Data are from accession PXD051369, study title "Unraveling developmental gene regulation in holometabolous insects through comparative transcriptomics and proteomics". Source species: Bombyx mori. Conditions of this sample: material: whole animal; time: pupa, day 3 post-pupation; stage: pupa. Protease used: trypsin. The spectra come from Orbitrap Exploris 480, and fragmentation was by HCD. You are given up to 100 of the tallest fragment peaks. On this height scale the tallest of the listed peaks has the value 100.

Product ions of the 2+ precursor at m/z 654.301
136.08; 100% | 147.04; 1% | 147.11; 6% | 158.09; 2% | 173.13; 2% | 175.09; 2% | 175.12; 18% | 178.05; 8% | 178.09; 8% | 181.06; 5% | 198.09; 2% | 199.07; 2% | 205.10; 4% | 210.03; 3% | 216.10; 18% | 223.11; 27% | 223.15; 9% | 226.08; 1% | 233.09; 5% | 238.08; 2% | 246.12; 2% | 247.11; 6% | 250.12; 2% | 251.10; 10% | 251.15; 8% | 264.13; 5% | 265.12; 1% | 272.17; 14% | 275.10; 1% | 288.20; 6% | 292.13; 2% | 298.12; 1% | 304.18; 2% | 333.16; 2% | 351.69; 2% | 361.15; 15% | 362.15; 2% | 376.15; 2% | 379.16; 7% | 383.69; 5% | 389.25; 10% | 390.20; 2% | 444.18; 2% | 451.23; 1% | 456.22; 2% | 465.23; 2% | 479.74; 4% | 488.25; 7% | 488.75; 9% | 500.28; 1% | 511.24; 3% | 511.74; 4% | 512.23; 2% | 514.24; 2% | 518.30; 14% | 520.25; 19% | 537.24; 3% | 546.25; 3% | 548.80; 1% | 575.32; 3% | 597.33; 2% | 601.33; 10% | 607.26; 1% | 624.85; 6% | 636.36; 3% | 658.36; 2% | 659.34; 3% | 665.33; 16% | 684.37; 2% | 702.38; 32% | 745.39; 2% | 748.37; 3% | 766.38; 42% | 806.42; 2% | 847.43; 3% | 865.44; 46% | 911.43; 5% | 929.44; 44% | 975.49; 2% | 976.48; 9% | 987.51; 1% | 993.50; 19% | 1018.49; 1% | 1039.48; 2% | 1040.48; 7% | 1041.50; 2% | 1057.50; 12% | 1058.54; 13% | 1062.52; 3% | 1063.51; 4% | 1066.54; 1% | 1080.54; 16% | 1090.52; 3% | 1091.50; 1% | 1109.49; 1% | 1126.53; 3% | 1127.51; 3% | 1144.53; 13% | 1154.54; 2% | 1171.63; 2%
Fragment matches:
136.08	imm. Y
865.44	y7-CH4SO
929.44	y7
766.38	y6
702.38	y6-CH4SO
223.11	a2
520.25	y8-H2O++
993.50	y8-CH4SO
175.12	y1
216.10	int SQ
665.33	y5
1080.54	y9-CH4SO
361.15	b3-H2O
518.30	y4
1144.53	y9
1057.50	y8
389.25	y3
251.10	b2
601.33	y5-CH4SO
379.16	b3
1040.48	y8-NH3
288.20	y2
247.11	int YT-H2O
264.13	int QY-CO
911.43	y7-H2O
383.69	y6++
233.09	b2-H2O
1126.53	y9-H2O
1127.51	y9-NH3
748.37	y6-H2O
292.13	int QY
198.09	int SQ-H2O
465.23	y7++
456.22	y7-H2O++
1039.48	y8-H2O
158.09	y1-NH3
351.69	y6-CH4SO++
500.28	y4-H2O
265.12	int YT
Best match: YSQYTM(ox)ETLR, very strong, 99%
Modified residues: oxidation on M6 | Molecular formula: C56H86N14O20S | Explained intensity: 73%
Likely co-fragmented peptide: HLAEINQLNEK, 2+, precursor 654.85. Ions: y1 147.11, b2 251.15, y3 390.20, b4 451.23, y6 745.39, b7 806.42, y8 987.51